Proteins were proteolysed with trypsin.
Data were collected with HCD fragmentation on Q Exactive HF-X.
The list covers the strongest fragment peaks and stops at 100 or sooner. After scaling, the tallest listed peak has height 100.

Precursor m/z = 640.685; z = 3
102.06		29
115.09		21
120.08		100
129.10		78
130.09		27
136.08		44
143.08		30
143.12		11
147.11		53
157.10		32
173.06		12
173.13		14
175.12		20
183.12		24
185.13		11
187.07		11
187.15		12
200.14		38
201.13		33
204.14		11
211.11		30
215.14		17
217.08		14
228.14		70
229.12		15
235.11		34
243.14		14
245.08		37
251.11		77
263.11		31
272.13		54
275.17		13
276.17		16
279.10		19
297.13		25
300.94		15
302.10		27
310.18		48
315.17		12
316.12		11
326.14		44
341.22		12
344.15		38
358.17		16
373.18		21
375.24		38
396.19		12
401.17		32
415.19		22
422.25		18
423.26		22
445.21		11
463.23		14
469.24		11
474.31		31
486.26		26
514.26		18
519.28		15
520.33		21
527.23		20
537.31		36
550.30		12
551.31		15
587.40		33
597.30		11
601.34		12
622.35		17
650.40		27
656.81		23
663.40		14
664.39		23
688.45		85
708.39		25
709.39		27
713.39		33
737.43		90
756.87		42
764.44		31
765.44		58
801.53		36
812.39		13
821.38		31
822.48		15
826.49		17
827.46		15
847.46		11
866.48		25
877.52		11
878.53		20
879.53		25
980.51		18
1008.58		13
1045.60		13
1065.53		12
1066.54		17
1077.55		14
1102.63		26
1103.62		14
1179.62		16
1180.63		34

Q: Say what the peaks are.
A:
m/z 102.06: immonium E
m/z 129.10: y1-H2O
m/z 130.09: y1-NH3
m/z 136.08: immonium Y
m/z 147.11: y1
m/z 200.14: a2
m/z 211.11: b2-NH3
m/z 228.14: b2
m/z 310.18: y2
m/z 315.17: int(SIN)
m/z 341.22: b3
m/z 373.18: int(KDE)
m/z 486.26: int(LKDE)
m/z 519.28: b9-NH3++
m/z 537.31: y4
m/z 650.40: y5
m/z 713.39: b6
m/z 737.43: y6
m/z 826.49: b7
m/z 866.48: y7
m/z 980.51: y8

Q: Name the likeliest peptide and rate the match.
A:
* INLKDELNNESINLYK (confidence 99%)
Probable second peptide in the scan: VGDELTIQFGAK (2+), giving b2 157.10, b3 272.13, y3 275.17, b4 401.17, b5 514.26, y5 550.30, y7 764.44